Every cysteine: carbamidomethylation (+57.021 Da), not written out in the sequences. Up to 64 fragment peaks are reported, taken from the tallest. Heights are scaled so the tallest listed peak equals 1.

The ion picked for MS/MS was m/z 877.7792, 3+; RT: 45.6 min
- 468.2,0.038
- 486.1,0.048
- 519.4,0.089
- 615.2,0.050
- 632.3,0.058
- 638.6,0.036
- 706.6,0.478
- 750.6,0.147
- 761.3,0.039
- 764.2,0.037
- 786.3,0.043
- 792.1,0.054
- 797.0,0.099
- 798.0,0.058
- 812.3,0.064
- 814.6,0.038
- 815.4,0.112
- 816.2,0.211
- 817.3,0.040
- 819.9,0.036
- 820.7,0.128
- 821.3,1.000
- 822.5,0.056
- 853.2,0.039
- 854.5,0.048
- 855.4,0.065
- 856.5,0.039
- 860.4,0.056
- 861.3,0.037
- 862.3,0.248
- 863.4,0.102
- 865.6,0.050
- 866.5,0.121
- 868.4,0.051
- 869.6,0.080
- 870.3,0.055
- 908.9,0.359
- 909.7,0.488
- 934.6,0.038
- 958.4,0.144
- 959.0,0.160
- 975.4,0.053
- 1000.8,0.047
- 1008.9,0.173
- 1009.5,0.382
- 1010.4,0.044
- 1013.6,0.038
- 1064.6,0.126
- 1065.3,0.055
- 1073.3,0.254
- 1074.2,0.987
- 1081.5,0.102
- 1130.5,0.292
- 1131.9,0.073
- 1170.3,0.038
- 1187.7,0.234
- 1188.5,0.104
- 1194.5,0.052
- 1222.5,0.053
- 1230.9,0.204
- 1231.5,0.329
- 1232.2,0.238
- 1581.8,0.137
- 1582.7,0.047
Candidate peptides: {"GLSDIETVWMSHGDKITEIPAGFK": "99%"}
Mods: none; Elemental formula: C118H183N29O37S; Theoretical neutral mass: 2630.3050 Da; Explained intensity: 45%; Bond coverage: 13 of 23; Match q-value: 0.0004; From protein: GMP synthase [glutamine-hydrolyzing] (guaA, A0A2T5IMV0); Organism: Trichococcus patagoniensis; Neutral mass: 2630.316 Da; Order not fixed by the main ion series: G1-L2, T7-V8, S11-H12, G13-K15, T17-E18, P20-K24
Fragment matches: 468.2 is b5-H2O | 486.1 is b5 | 519.4 is y5 | 615.2 is b6 | 632.3 is y6 | 638.6 is y12^2+ | 750.6 is y14^2+ | 815.4 is b8 | 816.2 is y15^2+ | 819.9 is b15-H2O^2+ | 821.3 is y22^3+ | 862.3 is y8 | 863.4 is y8 iso1 | 908.9 is y16^2+ | 958.4 is y17^2+ or y9-NH3 | 975.4 is y9 | 1008.9 is y18^2+ | 1064.6 is y19-H2O^2+ | 1073.3 is y19^2+ | 1130.5 is y20^2+ | 1187.7 is y21^2+ | 1231.5 is y22^2+

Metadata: This sample is of Trichococcus patagoniensis origin. Sample conditions: strain: DSM 18806T; material: cells; treatment: growth at 30 °C; extract: French press lysate, in-gel tryptic digest; fraction: gel slice b. Digestion: trypsin. Data were collected with CID fragmentation on LTQ Orbitrap. Fragment tolerance: 0.5 m/z.